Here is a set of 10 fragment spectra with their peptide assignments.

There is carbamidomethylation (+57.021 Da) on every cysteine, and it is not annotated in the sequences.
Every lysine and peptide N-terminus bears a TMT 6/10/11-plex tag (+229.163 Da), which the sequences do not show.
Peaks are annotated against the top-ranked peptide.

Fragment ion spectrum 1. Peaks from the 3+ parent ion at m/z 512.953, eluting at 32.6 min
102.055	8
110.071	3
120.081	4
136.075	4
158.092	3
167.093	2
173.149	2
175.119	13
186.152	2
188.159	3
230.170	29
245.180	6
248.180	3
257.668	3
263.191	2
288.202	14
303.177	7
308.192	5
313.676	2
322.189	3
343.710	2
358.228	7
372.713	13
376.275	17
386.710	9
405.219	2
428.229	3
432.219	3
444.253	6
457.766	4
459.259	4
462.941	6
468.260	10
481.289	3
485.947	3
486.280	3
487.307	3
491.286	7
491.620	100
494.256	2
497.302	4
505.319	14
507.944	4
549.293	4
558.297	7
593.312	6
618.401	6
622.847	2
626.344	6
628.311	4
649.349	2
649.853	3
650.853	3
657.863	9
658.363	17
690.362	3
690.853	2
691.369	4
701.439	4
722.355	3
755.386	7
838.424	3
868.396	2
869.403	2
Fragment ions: 102.06: Imm-E; 230.17: tag ion; 257.67: b(2)++; 313.68: b(3)-NH3++; 322.19: b(3)++; 358.23: b(1)+; 376.28: y(1)+; 386.71: b(4)++; 487.31: y(2)-H2O+; 491.62: precursor-CH4SO+++; 497.30: b(2)-NH3+; 505.32: y(2)+; 618.40: y(3)+; 626.34: b(3)-NH3+; 701.44: y(4)-CH4SO+; 755.39: b(4)-NH3+
Best match: QREEM(+15.99)LEK
Confidence: 99%
Modified residues: oxidation on M5; Molecular formula: C59[13C]8H115N15[15N]2O21S; Calculated monoisotopic mass: 1535.8383 Da; Backbone bonds with an ion: 7 of 7

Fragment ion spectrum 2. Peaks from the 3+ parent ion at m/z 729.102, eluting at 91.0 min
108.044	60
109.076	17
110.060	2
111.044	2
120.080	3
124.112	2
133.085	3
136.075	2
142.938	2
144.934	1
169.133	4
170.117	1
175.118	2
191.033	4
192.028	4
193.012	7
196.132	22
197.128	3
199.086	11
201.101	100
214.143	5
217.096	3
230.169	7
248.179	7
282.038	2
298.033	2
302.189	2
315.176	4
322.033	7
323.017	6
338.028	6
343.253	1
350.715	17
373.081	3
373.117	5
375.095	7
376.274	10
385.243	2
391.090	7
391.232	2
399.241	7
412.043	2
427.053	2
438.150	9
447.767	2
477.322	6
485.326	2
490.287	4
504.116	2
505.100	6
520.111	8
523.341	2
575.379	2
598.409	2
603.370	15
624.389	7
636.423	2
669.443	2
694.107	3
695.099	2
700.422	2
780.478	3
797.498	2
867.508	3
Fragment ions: 120.08: Imm-F; 230.17: tag ion; 343.25: b(1)+; 376.27: y(1)+; 477.32: y(2)+; 490.29: b(2)+; 575.38: a(3)+; 603.37: b(3)+; 624.39: y(3)+; 636.42: b(4)-CH4SO+; 700.42: b(4)+; 780.48: y(5)+; 867.51: y(6)+
Best match: LM(+15.99)LPPPPLTISGVFTK
Confidence: 90%
Modified residues: oxidation on M2; Molecular formula: C98[13C]8H175N19[15N]2O25S; Calculated monoisotopic mass: 2184.2998 Da; Backbone bonds with an ion: 9 of 15

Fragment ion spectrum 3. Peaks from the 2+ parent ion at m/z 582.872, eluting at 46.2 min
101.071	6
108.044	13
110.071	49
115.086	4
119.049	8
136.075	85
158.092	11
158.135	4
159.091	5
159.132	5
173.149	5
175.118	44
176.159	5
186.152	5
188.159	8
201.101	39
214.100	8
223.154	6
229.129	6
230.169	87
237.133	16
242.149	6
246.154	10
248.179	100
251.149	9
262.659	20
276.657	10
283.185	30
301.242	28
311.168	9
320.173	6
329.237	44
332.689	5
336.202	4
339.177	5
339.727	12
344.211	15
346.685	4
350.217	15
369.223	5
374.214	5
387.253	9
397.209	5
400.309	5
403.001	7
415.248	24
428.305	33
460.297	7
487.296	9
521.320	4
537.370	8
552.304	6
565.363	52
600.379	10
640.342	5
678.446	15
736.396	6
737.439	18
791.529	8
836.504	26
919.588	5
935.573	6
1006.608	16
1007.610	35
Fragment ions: 101.07: Imm-Q; 110.07: Imm-H; 158.09: y(1)-NH3+; 175.12: y(1)+; 229.13: y(2)-NH3+; 230.17: tag ion; 246.15: y(2)+; 301.24: a(1)+; 329.24: b(1)+; 339.73: b(4)++; 350.22: internal-VHI; 369.22: y(6)++; 374.21: y(3)+; 400.31: a(2)+; 428.31: b(2)+; 460.30: b(6)++; 487.30: y(4)+; 537.37: a(3)+; 565.36: b(3)+; 600.38: y(5)+; 678.45: b(4)+; 737.44: y(6)+; 791.53: b(5)+; 836.50: y(7)+; 919.59: b(6)+
Best match: VVHIIQAR
Confidence: 99%
Modified residues: only the fixed ones; Molecular formula: C50[13C]4H94N15[15N]O12; Calculated monoisotopic mass: 1163.7342 Da; Backbone bonds with an ion: 7 of 7

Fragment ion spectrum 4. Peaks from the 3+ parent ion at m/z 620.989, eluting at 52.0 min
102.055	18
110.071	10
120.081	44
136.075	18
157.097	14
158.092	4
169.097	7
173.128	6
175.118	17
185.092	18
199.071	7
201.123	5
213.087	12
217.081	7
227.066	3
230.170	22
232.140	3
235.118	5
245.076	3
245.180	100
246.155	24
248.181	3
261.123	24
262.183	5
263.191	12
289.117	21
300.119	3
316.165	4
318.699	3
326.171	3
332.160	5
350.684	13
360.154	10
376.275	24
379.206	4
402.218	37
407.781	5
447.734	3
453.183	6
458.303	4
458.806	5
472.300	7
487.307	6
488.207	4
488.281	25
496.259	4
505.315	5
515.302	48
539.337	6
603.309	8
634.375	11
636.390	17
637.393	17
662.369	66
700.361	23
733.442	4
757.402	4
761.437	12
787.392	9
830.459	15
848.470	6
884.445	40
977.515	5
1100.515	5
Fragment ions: 102.06: Imm-E; 120.08: Imm-F; 157.10: internal-PS-CO; 158.09: y(1)-NH3+; 175.12: y(1)+; 185.09: internal-PS; 199.07: internal-SE-H2O; 213.09: internal-PD; 217.08: internal-SE; 230.17: tag ion; 246.16: y(2)+; 300.12: internal-SPD; 326.17: internal-PDL; 350.68: y(6)++; 402.22: b(2)+; 487.31: a(3)+; 488.28: y(4)+; 515.30: b(3)+; 603.31: y(5)+; 634.38: a(4)+; 662.37: b(4)+; 700.36: y(6)+; 733.44: a(5)+; 761.44: b(5)+; 787.39: y(7)+; 830.46: b(6)-H2O+; 848.47: b(6)+; 884.45: y(8)+; 977.52: b(7)+; 1100.52: y(10)+
Best match: GDIFVSEPSPDLEAR
Confidence: 99%
Modified residues: only the fixed ones; Molecular formula: C79[13C]4H130N19[15N]O28; Calculated monoisotopic mass: 1859.9468 Da; Backbone bonds with an ion: 12 of 14

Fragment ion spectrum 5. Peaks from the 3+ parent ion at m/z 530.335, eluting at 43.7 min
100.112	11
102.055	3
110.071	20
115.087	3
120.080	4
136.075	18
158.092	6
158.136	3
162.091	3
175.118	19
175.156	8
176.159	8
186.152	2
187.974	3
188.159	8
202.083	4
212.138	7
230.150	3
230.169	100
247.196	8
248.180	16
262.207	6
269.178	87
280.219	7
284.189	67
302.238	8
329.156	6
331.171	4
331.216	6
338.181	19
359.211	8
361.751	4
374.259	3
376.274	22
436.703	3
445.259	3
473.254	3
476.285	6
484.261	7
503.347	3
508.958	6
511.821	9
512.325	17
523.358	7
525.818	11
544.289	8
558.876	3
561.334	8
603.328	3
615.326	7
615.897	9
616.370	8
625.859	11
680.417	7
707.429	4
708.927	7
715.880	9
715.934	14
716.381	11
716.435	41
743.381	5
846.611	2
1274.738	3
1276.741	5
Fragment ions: 102.06: Imm-E; 230.17: tag ion; 331.22: a(1)+; 359.21: b(1)+; 376.27: y(1)+; 445.26: a(2)+; 473.25: b(2)+; 523.36: y(5)++; 544.29: b(3)+; 558.88: y(6)++; 615.33: b(4)+; 615.90: y(7)++; 743.38: b(5)+; 846.61: y(3)+
Best match: ENAAQLKK
Confidence: 90%
Modified residues: only the fixed ones; Molecular formula: C62[13C]12H128N15[15N]3O19; Calculated monoisotopic mass: 1587.9917 Da; Backbone bonds with an ion: 6 of 7

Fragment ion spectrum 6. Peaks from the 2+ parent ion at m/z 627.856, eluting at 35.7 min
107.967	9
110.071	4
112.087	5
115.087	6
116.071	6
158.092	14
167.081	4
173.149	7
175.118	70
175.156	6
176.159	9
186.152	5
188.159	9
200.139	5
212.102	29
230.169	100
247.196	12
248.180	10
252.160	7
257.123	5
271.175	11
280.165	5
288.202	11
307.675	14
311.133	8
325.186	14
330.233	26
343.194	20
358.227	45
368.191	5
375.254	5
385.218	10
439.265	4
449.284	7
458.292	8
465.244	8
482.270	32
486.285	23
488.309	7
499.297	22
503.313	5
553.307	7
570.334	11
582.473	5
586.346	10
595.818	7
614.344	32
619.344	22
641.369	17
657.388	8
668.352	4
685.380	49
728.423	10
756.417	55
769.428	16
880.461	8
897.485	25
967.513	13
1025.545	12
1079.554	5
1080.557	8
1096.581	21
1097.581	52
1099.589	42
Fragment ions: 112.09: Imm-R-NH3; 158.09: y(1)-NH3+; 175.12: y(1)+; 212.10: internal-PN; 230.17: tag ion; 257.12: internal-QQ; 271.18: y(2)-NH3+; 288.20: y(2)+; 325.19: internal-PNL; 330.23: a(1)+; 358.23: b(1)+; 368.19: internal-QAAP; 385.22: y(7)++; 458.29: a(2)+; 482.27: y(4)-NH3+; 486.29: b(2)+; 499.30: y(4)+; 553.31: y(5)-NH3+; 570.33: y(5)+; 586.35: a(3)+; 614.34: b(3)+; 619.34: precursor-NH3++; 641.37: y(6)+; 657.39: a(4)+; 668.35: b(4)-NH3+; 685.38: b(4)+; 728.42: a(5)+; 756.42: b(5)+; 769.43: y(7)+; 880.46: y(8)-NH3+; 897.49: y(8)+; 967.51: b(7)+
Best match: QQQAAPNLR
Confidence: 99%
Modified residues: only the fixed ones; Molecular formula: C50[13C]4H92N17[15N]O16; Calculated monoisotopic mass: 1253.7043 Da; Backbone bonds with an ion: 7 of 8

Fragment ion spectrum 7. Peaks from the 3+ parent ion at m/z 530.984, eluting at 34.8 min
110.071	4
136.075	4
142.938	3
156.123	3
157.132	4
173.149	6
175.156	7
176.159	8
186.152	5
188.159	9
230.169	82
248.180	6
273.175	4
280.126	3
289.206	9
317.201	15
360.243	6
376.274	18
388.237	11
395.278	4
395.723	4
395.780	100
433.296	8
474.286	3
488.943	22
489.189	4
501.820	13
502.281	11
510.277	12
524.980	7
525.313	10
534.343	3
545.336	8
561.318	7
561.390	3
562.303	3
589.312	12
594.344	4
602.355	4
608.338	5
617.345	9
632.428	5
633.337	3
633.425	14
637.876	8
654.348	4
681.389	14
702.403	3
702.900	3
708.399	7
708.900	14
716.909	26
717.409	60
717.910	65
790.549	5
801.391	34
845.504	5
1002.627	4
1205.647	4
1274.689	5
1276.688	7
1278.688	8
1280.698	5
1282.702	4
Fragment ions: 230.17: tag ion; 289.21: a(1)+; 317.20: b(1)+; 360.24: a(2)+; 376.27: y(1)+; 388.24: b(2)+; 395.78: y(3)++; 474.29: a(3)+; 501.82: y(5)++; 502.28: b(3)+; 524.98: precursor-H2O+++; 525.31: precursor-NH3+++; 545.34: y(6)++; 561.32: a(4)+; 589.31: b(4)+; 602.36: y(7)++; 608.34: b(8)++; 637.88: y(8)++; 790.55: y(3)+; 801.39: b(6)+; 1002.63: y(5)+
Best match: SANSPDGKK
Confidence: 98%
Modified residues: only the fixed ones; Molecular formula: C60[13C]12H122N15[15N]3O21; Calculated monoisotopic mass: 1589.9346 Da; Backbone bonds with an ion: 6 of 8

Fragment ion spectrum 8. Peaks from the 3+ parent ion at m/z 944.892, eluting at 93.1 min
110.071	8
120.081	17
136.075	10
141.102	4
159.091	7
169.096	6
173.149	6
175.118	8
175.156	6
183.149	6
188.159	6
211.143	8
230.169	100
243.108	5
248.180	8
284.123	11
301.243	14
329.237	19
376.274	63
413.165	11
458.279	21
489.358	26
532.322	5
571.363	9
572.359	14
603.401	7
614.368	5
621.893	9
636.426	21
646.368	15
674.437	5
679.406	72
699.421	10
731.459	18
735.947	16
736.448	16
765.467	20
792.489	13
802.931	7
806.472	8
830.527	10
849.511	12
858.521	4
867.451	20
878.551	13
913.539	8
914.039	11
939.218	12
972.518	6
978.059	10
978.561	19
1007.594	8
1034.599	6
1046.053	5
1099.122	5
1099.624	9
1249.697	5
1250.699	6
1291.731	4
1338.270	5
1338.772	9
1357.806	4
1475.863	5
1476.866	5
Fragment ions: 120.08: Imm-F; 230.17: tag ion; 243.11: internal-NQ; 301.24: a(1)+; 329.24: b(1)+; 376.27: y(1)+; 458.28: b(2)+; 489.36: y(2)+; 571.36: b(3)+; 572.36: b(6)++; 621.89: b(7)++; 636.43: y(3)+; 679.41: b(8)++; 699.42: b(4)+; 735.95: b(9)++; 736.45: b(9)++ iso1; 765.47: y(4)+; 792.49: b(10)++; 849.51: b(11)++; 878.55: y(5)+; 913.54: b(12)++; 914.04: b(12)++ iso1; 939.22: precursor-NH3+++; 978.06: b(13)++; 978.56: b(13)++ iso1; 1007.59: y(6)+; 1034.60: b(14)++; 1099.12: b(15)++; 1099.62: b(15)++ iso1; 1249.70: y(8)+; 1250.70: y(8)+ iso1; 1357.81: b(8)+; 1475.86: y(10)+; 1476.87: y(10)+ iso1
Best match: VELQSKVDLLNQEIEFLK
Confidence: 99%
Modified residues: only the fixed ones; Molecular formula: C121[13C]12H221N26[15N]3O37; Calculated monoisotopic mass: 2831.6617 Da; Backbone bonds with an ion: 16 of 17

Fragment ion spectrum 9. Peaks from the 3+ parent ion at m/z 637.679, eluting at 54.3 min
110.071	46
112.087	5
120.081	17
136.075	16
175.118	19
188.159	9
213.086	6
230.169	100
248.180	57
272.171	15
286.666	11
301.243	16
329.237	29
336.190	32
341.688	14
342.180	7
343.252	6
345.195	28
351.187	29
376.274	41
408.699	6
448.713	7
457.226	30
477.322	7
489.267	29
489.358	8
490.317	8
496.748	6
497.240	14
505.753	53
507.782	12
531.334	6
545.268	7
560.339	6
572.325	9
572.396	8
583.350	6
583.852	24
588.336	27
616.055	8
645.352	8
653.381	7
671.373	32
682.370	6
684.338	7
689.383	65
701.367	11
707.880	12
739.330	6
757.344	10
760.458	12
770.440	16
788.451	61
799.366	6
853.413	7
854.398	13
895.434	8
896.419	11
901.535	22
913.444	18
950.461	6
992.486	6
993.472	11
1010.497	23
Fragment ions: 112.09: Imm-R-NH3; 175.12: y(1)+; 213.09: internal-PD; 230.17: tag ion; 272.17: y(2)+; 286.67: y(5)++; 301.24: a(1)+; 329.24: b(1)+; 342.18: y(6)-H2O++; 351.19: y(6)++; 408.70: y(7)++; 448.71: y(8)-NH3++; 457.23: y(8)++; 489.27: b(2)+; 496.75: y(9)-H2O++; 497.24: y(9)-NH3++; 505.75: y(9)++; 560.34: a(3)+; 572.33: y(5)+; 588.34: b(3)+; 671.37: b(4)-H2O+; 684.34: y(6)-NH3+; 689.38: b(4)+; 701.37: y(6)+; 760.46: a(5)+; 770.44: b(5)-H2O+; 788.45: b(5)+; 799.37: y(7)-NH3+; 895.43: y(8)-H2O+; 896.42: y(8)-NH3+; 901.54: b(6)+; 913.44: y(8)+; 992.49: y(9)-H2O+; 993.47: y(9)-NH3+; 1010.50: y(9)+
Best match: VCVTVLPPDESGRPR
Confidence: 99%
Modified residues: only the fixed ones; Molecular formula: C79[13C]4H140N23[15N]O25S; Calculated monoisotopic mass: 1910.0247 Da; Backbone bonds with an ion: 12 of 14

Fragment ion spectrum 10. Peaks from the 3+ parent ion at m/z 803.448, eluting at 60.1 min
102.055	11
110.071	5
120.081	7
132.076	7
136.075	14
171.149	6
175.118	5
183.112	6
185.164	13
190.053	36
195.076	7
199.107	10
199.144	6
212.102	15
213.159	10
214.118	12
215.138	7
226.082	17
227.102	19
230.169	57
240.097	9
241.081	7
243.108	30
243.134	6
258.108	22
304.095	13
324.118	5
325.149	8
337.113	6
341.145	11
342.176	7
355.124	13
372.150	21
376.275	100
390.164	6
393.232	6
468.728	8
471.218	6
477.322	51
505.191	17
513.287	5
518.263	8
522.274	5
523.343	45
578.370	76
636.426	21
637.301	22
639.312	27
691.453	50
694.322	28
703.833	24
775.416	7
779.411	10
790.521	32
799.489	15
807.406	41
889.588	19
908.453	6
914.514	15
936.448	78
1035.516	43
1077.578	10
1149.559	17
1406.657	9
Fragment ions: 102.06: Imm-E; 136.08: Imm-Y; 171.15: internal-VV-CO; 185.16: internal-IV-CO; 199.14: internal-VV; 213.16: internal-IV; 214.12: internal-VN; 215.14: internal-IT; 230.17: tag ion; 240.10: internal-QE-H2O; 243.11: internal-NQ; 243.13: internal-IE; 258.11: internal-QE; 342.18: internal-VNQ; 372.15: internal-NQE; 376.28: y(1)+; 393.23: b(1)+; 471.22: internal-EVNQ; 477.32: y(2)+; 522.27: b(2)+; 578.37: y(3)+; 637.30: b(3)+; 691.45: y(4)+; 694.32: b(4)+; 779.41: a(5)+; 790.52: y(5)+; 807.41: b(5)+; 889.59: y(6)+; 908.45: a(6)+; 936.45: b(6)+; 1035.52: b(7)+; 1149.56: b(8)+; 1406.66: b(10)+
Best match: YEDGIEVNQEIVVITTK
Confidence: 99%
Modified residues: only the fixed ones; Molecular formula: C102[13C]8H180N22[15N]2O35; Calculated monoisotopic mass: 2407.3252 Da; Backbone bonds with an ion: 15 of 16

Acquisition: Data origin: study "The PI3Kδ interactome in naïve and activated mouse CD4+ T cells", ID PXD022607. Sample source (organism): Mus musculus. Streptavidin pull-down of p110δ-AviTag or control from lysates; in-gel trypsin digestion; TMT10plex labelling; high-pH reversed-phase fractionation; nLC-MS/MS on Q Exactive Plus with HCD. Recorded for this sample: material: CD4+ T cell blasts; extract: streptavidin affinity purification; mixed: p110δ-AviTag vs control pull-down, unstimulated vs TCR-stimulated. The protein sample was treated with trypsin for digestion. The instrument was Q Exactive Plus, and the fragmentation method was HCD.